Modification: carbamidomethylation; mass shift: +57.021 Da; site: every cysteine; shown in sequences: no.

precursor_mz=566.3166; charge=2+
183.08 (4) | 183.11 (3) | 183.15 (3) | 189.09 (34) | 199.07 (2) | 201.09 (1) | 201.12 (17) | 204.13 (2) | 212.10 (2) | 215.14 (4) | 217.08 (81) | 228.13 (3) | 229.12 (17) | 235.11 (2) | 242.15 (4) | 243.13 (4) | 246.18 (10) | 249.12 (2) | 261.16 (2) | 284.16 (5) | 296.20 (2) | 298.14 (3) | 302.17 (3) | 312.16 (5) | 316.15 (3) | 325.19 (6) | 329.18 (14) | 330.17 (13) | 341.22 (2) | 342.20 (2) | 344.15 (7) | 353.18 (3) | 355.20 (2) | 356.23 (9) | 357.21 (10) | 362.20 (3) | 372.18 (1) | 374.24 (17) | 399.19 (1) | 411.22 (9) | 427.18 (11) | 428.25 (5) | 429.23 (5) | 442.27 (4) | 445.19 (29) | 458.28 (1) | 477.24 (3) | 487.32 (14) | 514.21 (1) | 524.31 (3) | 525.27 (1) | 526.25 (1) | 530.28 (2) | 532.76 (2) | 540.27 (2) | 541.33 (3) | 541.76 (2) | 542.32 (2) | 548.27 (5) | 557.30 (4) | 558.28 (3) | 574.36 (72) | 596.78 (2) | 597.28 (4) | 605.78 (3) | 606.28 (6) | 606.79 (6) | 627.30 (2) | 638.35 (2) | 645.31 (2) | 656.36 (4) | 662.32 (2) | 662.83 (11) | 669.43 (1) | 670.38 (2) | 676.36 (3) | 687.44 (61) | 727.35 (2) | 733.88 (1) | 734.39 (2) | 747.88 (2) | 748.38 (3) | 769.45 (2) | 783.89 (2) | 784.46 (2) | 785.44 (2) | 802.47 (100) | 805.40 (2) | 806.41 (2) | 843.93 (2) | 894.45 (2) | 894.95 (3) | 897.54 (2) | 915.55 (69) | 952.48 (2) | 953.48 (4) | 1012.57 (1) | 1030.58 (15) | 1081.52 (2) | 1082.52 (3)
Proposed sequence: TDLDISIQVK
Confidence: almost certain
Theoretical neutral mass: 1130.6183 Da
Precursor mass error: +0.3 ppm
Matched intensity: 80%
Cleavages seen: 8 of 9
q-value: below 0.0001
Protein: Putative mitochondrial outer membrane beta-barrel protein (CTHT_0046540, G0S9N6)
Position in protein: 125-134
Protein's organism: Chaetomium thermophilum
What each peak is: internal IS-H2O (183.11); a2 (189.09); b2-H2O (199.07); internal IS (201.12); b2 (217.08); internal QV (228.13); internal DL (229.12); internal IQ (242.15); y2 (246.18); internal DIS-H2O (298.14); a3 (302.17); b3-H2O (312.16); internal DIS (316.15); internal SIQ (329.18); b3 (330.17); internal IQV (341.22); internal LDI (342.20); internal DLD (344.15); y3-H2O (356.23); y3-NH3 (357.21); y3 (374.24); b4-H2O (427.18); internal SIQV (428.25); internal LDIS (429.23); internal ISIQ (442.27); b4 (445.19); y8++ (458.28); y4 (487.32); a5 (530.28); b5-H2O (540.27); b5 (558.28); y5 (574.36); b6-H2O (627.30); b6 (645.31); y6-H2O (669.43); y6 (687.44); y7-H2O (784.46); y7-NH3 (785.44); y7 (802.47); y8-H2O (897.54); y8 (915.55); y9-H2O (1012.57); y9 (1030.58)
Probable second peptide in the scan: EAGLLEEFEKGETGGK, 3+, precursor 565.28. Ions: b2 (201.09); y2 (204.13); y3 (261.16); y4 (362.20); y6 (548.27); y7 (676.36); y8 (805.40); y9 (952.48); y10 (1081.52)

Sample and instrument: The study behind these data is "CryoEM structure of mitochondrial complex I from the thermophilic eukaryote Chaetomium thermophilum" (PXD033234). Species sampled: Thermochaetoides thermophila. Experimental condition: material: purified mitochondrial complex I. enzyme=trypsin. The mass spectrometer used was Orbitrap Fusion Lumos, with HCD as the fragmentation method.